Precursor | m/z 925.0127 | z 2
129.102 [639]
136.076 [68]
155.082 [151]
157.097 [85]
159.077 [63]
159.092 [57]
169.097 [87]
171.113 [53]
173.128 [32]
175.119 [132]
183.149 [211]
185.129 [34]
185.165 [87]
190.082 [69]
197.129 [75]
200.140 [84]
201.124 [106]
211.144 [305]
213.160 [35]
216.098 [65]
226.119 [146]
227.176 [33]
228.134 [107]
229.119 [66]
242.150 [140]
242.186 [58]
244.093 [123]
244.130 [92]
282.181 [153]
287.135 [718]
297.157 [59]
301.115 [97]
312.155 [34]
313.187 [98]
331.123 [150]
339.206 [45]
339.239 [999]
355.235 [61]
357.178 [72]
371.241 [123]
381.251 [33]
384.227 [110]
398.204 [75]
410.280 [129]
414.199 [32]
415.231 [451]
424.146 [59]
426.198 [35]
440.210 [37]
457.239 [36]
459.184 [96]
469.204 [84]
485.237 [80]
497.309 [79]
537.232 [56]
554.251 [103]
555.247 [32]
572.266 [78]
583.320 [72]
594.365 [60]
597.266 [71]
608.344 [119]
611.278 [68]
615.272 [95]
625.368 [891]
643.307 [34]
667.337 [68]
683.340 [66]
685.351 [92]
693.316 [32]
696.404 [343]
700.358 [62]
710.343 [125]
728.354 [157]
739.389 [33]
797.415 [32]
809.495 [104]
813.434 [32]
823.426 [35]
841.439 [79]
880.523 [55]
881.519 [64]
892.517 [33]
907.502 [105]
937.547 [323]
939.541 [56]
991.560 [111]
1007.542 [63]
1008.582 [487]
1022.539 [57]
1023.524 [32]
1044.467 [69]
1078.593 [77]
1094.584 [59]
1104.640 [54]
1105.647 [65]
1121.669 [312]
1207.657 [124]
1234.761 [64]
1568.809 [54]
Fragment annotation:
y2 +GN: 190.082
y3 +P: 287.135
y4 +K: 415.231
y6 +PI: 625.368
y7 +A: 696.404
y8 +L: 809.495
y9 +A: 880.523
y10 +G: 937.547
y11 +A: 1008.582
y12 +I: 1121.669
y13 +L: 1234.761
b2 +GV: 157.097
b3 +S: 244.130
b7: 615.272
b8 +L: 728.354
b9 +I: 841.439
y4-17: 398.204
y6-17: 608.344
y11-17: 991.560
y12-17: 1104.640
b3-18: 226.119
b4-18: 297.157
b6-18: 469.204
b7-18: 597.266
b8-18: 710.343
b9-18: 823.426
a2: 129.102
a8: 700.358
int PG: 155.082
int SA: 159.077
int AP: 169.097
int PI-28: 183.149
int IA: 185.129
int PI: 211.144
int SAG: 216.098
int LI: 227.176
int QL: 242.150
int IK: 242.186
int DQ: 244.093
int LAP: 282.181
int GDQ: 301.115
int IAGA: 313.187
int SAGD: 331.123
int PIK: 339.239
int QLI: 355.235
int DQL: 357.178
int GDQL: 414.199
y12-17 M+1: 1105.647
Best hit: GVSAGDQLIAGALAPIKPGN
Conf.: very high, 99%
Runners-up: none in contention
Elemental formula: C81H137N23O26
Monoisotopic mass: 1848.0105 Da
Intensity explained: 72%
Cleavages seen: 13 of 19
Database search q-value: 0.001
Neutral mass: 1848.011 Da
Residues whose order the peaks leave open: G1-V2, A4-Q7, P15-I16, G19-N20

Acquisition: Digestion protease: trypsin. These spectra were measured on Q Exactive.